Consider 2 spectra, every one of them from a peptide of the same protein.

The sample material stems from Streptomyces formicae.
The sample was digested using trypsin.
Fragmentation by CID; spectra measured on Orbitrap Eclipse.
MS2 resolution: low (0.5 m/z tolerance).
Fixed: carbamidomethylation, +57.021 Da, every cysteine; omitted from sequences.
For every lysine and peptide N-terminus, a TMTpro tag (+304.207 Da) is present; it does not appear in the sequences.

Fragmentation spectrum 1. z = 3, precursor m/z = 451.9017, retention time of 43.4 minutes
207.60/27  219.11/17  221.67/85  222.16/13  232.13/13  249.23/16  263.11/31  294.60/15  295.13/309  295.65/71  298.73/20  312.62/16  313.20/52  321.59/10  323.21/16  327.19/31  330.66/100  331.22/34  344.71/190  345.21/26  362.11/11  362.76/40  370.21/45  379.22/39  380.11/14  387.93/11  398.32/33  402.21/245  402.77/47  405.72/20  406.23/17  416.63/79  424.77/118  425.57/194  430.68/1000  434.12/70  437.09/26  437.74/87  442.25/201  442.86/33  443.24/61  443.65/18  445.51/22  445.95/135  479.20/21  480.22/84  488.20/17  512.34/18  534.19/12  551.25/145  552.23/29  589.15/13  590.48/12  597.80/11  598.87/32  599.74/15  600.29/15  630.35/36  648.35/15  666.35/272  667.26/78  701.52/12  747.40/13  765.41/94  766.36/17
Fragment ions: 221.67: b1 2+; 295.13: b2 2+; 344.71: b3 2+; 379.22: y3; 380.11: y3 isotope; 402.21: b4 2+; 437.74: b5 2+; 442.25: b1; 445.95: precursor-H2O 3+; 480.22: y4; 551.25: y5; 552.23: y5 isotope; 666.35: y6; 667.26: y6 isotope; 765.41: y7; 766.36: y7 isotope
Proposed sequence: HM(ox)VDATFGR
ID confidence: 0.99
Not ruled out: n/a

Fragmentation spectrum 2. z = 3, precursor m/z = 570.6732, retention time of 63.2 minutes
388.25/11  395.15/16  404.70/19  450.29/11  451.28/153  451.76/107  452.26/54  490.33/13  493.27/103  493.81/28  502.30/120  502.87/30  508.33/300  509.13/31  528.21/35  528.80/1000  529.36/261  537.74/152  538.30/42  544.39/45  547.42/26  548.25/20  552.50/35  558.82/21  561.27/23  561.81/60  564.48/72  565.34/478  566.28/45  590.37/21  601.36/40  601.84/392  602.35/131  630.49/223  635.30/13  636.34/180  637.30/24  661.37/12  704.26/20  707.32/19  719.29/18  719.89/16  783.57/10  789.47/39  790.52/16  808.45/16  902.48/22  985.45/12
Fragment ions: 451.28: y1; 451.76: b6 2+; 493.27: b7-H2O 2+; 502.30: b7 2+; 508.33: y2; 528.80: b8-H2O 2+; 537.74: b8 2+; 547.42: y3-H2O; 561.27: y9 2+; 565.34: y3; 566.28: y3 isotope; 590.37: b3; 601.84: b10 2+; 630.49: b11 2+; 636.34: y4; 637.30: y4 isotope; 789.47: b5; 790.52: b5 isotope; 808.45: y6; 902.48: b6
Proposed sequence: DAVAQITAAGGK
ID confidence: 0.99
Not ruled out: n/a

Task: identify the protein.
3-oxoacyl-[acyl-carrier protein] reductase (KY5_1080c, A0A291Q3K5).

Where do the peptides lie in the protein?
DAVAQITAAGGK (45-56), HMVDATFGR (128-136).

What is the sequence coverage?
21 of 253 residues (8%).